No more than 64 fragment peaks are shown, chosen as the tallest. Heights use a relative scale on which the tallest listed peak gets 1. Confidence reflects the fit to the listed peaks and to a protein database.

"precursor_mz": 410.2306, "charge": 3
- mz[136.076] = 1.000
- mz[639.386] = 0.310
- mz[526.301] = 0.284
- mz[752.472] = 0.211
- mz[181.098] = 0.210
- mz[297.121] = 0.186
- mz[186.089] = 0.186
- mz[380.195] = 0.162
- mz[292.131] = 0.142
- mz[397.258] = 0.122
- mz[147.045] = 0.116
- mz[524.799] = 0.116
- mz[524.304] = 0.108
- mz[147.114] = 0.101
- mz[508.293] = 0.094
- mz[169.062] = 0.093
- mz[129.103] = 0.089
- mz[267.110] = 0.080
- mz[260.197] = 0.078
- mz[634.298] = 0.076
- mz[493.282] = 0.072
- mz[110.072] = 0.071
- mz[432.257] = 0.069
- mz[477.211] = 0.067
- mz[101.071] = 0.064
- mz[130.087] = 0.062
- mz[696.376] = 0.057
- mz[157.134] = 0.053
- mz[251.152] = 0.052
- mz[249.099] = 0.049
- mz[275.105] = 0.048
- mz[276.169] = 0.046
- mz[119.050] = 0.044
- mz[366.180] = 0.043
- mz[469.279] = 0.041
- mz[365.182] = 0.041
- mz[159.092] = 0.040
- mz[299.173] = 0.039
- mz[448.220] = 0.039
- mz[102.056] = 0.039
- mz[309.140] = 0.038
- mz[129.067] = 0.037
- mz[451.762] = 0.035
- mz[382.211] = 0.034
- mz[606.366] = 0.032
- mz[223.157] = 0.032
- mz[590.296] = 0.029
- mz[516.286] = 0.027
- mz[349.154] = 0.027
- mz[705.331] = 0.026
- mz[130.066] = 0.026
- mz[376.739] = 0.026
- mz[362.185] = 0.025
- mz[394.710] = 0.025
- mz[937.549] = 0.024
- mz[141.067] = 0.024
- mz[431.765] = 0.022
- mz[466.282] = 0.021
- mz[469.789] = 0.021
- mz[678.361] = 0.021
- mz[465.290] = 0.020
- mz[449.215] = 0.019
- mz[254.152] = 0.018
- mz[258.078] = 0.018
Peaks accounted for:
147.114 → y1 +K
260.197 → y2 +I
397.258 → y3 +H
526.301 → y4 +E
639.386 → y5 +L
752.472 → y6 +L
376.739 → y6^2+
937.549 → y8 +GQ
469.279 → y8^2+
292.131 → b2 +YQ
349.154 → b3 +G
477.211 → b4 +Q
590.296 → b5 +L
129.103 → y1-H2O
130.087 → y1-NH3
508.293 → y4-H2O
431.765 → y7-H2O^2+
432.257 → y7-NH3^2+
524.304 → y9-H2O^2+
524.799 → y9-NH3^2+
275.105 → b2-NH3
449.215 → a4
186.089 → int QG
223.157 → int HI-CO
249.099 → int EH-H2O
251.152 → int HI
267.110 → int EH
299.173 → int GQL
362.185 → int LEH-H2O
380.195 → int LEH
493.282 → int LLEH
101.071 → imm. Q
102.056 → imm. E
110.072 → imm. H
136.076 → imm. Y
Likeliest peptide: YQGQLLEHIK (0.99)
Formula: C56H89N15O16; Precursor error: +7.1 ppm; Matched intensity: 73%; Protein match: Methionine--tRNA ligase (metG, A0A4P6HNU1)

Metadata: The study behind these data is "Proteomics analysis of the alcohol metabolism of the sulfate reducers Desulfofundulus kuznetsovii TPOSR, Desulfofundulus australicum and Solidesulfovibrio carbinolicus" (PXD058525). Mid-exponential cells pelleted, sonicated, reduced (DTT), urea-denatured, acrylamide-alkylated, protein aggregation capture on magnetic beads, on-bead trypsin digestion, C8 cleanup; label-free nLC-MS/MS on Orbitrap Exploris 480. Sample details: material: cells; genotype: wild type; treatment: electron donor: ethanol; dose: 20 mM; medium: sulfate basal medium with cobalt and vitamin B12; time: mid-exponential phase. The peptides come from proteins digested with trypsin. The spectra come from Orbitrap Exploris 480, and fragmentation was by HCD.